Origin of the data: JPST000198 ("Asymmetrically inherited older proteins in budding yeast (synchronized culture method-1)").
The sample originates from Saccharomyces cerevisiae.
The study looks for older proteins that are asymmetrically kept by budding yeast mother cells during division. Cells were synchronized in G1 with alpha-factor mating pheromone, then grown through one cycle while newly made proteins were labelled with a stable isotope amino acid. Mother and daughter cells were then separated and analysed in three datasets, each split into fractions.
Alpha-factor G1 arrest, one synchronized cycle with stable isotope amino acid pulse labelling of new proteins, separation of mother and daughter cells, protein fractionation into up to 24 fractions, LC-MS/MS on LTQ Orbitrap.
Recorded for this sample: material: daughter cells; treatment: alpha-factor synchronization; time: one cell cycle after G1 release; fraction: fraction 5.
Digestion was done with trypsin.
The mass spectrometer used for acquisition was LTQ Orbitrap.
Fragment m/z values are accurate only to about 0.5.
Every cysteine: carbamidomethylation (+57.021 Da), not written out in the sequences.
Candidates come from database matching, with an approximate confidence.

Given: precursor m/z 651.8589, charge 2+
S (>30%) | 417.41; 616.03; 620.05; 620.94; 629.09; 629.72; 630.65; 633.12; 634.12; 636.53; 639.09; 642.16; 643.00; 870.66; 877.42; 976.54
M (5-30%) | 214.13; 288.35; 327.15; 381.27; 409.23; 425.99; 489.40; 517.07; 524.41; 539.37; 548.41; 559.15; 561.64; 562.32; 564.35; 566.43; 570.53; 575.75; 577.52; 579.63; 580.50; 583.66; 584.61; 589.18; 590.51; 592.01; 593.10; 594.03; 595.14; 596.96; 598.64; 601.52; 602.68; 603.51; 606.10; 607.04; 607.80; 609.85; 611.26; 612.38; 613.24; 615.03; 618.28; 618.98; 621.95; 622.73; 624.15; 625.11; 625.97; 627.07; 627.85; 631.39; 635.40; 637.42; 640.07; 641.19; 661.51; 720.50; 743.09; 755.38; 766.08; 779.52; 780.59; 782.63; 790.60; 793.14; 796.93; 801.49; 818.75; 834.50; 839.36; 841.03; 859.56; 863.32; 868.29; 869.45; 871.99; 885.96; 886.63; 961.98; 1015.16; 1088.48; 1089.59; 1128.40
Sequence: VNLVSEIMELR (confidence 0.99)
Modifications: none; Formula: C56H99N15O18S; Monoisotopic mass: 1301.7013 Da; Error: +1.5 ppm; Cleavages seen: 7 of 10; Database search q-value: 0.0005; Protein match: Protein NIP100 (NIP100, P33420); Organism: Saccharomyces cerevisiae; Observed mass: 1301.703 Da; Stretches of unproven order: V1-N2, S5-E6, L10-R11
Peak assignments: b2 (214.13), y2 (288.35), b3 (327.15), b4-NH3 (409.23), y3 (417.41), y4 (548.41), y5 (661.51), b7 (755.38), b8-NH3 (869.45), y7 (877.42), y8 (976.54), y9 (1089.59)